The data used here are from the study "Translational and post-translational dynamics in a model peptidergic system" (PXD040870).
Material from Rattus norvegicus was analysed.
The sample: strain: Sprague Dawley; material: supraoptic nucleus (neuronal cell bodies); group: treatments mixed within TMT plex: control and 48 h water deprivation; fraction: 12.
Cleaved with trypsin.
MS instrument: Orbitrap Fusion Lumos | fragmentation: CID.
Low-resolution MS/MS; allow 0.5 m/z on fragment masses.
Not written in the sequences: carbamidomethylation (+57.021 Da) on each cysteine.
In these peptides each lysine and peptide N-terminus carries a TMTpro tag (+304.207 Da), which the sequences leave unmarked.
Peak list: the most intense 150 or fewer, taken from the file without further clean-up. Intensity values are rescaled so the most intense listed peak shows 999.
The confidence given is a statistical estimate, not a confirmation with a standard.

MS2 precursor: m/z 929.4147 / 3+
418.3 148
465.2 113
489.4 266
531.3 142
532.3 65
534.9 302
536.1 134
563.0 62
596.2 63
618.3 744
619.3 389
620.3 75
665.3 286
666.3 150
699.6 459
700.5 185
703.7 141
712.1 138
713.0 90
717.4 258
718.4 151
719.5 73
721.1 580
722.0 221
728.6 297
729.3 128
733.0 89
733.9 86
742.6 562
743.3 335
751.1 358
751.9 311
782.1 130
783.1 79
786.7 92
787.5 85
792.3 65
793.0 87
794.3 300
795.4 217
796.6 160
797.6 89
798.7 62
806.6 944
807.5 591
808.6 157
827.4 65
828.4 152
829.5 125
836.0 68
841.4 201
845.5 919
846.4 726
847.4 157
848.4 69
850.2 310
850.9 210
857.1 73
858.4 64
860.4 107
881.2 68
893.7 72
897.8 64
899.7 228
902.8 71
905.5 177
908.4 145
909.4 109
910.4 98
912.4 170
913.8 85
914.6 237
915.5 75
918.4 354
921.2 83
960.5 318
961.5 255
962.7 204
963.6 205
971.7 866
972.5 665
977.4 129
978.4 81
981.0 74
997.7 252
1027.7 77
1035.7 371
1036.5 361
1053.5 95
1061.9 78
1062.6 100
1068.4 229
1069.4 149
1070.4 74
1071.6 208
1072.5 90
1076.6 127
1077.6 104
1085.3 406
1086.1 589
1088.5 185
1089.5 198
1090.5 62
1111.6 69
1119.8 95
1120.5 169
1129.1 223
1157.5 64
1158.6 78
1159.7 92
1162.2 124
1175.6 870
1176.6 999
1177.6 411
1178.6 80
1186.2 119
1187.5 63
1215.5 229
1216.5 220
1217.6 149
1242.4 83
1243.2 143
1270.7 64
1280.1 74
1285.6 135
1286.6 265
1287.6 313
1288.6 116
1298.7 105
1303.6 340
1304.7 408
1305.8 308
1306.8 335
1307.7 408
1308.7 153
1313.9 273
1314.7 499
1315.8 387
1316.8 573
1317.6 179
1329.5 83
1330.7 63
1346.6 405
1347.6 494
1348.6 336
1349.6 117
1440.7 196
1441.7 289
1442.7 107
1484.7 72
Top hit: CAEENCFMHQSQDQVSLNER
Confidence in the match: near certain, 99%
Molecular formula: C106[13C]7H177N33[15N]2O41S3; Theoretical neutral mass: 2785.2179 Da; Protein match: Complement C3 (C3, P01026); Location: 1513-1532; Neutral mass: 2785.222 Da; Stretches of unproven order: none
Fragment assignments: 418.3 = y3, 465.2 = b1, 531.3 = y4, 532.3 = y4 13C, 618.3 = y5, 619.3 = y5 13C, 665.3 = b3, 666.3 = b3 13C, 717.4 = y6, 718.4 = y6 13C, 721.1 = y12++, 742.6 = b9++, 751.1 = y18+++, 786.7 = y13++, 794.3 = b4, 806.6 = b10++, 827.4 = y7-H2O, 845.5 = y7, 850.2 = b11++, 908.4 = b5, 960.5 = y8, 971.7 = b13++, 1035.7 = b14++, 1068.4 = b6, 1069.4 = b6 13C, 1085.3 = b15++, 1088.5 = y9, 1157.5 = y10-H2O, 1158.6 = y10-NH3, 1175.6 = y10, 1187.5 = a7, 1215.5 = b7, 1216.5 = b7 13C, 1242.4 = b18++, 1303.6 = y11, 1306.8 = b19++, 1329.5 = b8-NH3, 1330.7 = b8-NH3 13C, 1346.6 = b8, 1440.7 = y12